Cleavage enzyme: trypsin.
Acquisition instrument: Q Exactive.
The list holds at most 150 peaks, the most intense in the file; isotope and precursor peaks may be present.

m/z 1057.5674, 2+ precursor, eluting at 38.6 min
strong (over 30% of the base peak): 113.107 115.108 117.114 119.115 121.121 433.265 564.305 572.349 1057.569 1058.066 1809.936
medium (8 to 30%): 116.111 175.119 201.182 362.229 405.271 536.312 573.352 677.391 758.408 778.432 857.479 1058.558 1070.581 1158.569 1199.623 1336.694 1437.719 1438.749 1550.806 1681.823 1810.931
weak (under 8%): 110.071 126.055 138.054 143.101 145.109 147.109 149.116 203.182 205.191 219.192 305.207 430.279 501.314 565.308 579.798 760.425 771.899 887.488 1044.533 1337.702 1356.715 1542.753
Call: (itraq8)-GAMLTHENVVADAAGVVR (high)
Mass error: -2.6 ppm
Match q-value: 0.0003
Protein's organism: Ctenopharyngodon idella
Neutral mass: 2113.120 Da
Order not fixed by the main ion series: A11-D12, G15-V17
Explained peaks:
  175.119 y1
  430.279 y4
  501.314 y5
  572.349 y6
  758.408 y8
  857.479 y9
  1070.581 y11
  1199.623 y12
  1336.694 y13
  1437.719 y14
  1550.806 y15
  1681.823 y16
  362.229 b1
  433.265 b2
  564.305 b3
  677.391 b4
  778.432 b5
  1044.533 b7
  1158.569 b8
  1356.715 b10
  1542.753 b12
  771.899 b12++
  760.425 b5-H2O
  405.271 a2
  536.312 a3
  110.071 H immonium
  305.207 cleaved tag
  113.107 tag reporter
  115.108 tag reporter
  116.111 tag reporter
  117.114 tag reporter
  119.115 tag reporter
  121.121 tag reporter
  565.308 b3 M+1
  573.352 y6 M+1
  1337.702 y13 M+1